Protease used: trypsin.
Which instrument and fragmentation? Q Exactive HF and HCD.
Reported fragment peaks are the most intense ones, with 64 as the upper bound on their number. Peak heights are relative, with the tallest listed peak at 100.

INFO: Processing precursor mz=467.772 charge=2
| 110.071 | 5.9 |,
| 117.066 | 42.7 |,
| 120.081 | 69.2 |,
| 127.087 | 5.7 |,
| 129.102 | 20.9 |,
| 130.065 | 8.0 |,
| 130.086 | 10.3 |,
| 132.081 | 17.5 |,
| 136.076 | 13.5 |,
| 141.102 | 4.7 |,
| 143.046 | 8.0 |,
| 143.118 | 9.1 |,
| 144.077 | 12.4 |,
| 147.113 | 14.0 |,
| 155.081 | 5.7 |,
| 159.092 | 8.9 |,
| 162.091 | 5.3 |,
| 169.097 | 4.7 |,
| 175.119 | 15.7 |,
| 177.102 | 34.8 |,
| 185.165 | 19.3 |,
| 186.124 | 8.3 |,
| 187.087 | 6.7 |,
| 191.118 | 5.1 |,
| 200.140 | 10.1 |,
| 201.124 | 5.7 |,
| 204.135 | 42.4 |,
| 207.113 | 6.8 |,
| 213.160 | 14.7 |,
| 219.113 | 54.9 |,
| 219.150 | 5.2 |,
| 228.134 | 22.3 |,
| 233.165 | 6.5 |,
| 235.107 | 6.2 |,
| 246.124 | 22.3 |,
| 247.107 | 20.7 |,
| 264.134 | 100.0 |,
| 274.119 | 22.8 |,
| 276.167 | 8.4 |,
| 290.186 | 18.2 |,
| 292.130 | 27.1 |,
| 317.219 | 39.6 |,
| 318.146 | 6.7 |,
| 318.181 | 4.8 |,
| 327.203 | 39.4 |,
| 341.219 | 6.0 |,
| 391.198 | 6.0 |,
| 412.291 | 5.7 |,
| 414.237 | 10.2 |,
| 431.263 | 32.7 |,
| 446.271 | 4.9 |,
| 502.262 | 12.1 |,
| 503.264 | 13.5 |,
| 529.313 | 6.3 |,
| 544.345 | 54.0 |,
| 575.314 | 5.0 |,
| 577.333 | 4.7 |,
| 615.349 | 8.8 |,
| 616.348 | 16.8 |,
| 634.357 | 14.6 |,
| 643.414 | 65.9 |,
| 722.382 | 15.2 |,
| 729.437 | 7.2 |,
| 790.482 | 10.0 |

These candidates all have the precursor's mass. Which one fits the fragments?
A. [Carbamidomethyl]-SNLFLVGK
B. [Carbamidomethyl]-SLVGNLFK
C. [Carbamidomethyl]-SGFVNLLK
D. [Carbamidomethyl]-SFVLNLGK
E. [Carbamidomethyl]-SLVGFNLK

Choose D, [Carbamidomethyl]-SFVLNLGK. b and y ions with a match: 3 for A, 3 for B, 2 for C, 9 for D and 3 for E.

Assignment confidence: 0.90
Identified fragments: 117.066 = a1; 120.081 = immonium F; 129.102 = y1-H2O; 130.086 = y1-NH3; 147.113 = y1; 185.165 = int. VL-CO; 186.124 = y2-H2O; 200.140 = int. LN-CO; 204.135 = y2; 213.160 = int. VL; 228.134 = int. LN; 264.134 = a2; 274.119 = b2-H2O; 292.130 = b2; 317.219 = y3; 327.203 = int. VLN; 341.219 = int. LNL; 391.198 = b3; 414.237 = y4-NH3; 431.263 = y4; 544.345 = y5; 643.414 = y6; 790.482 = y7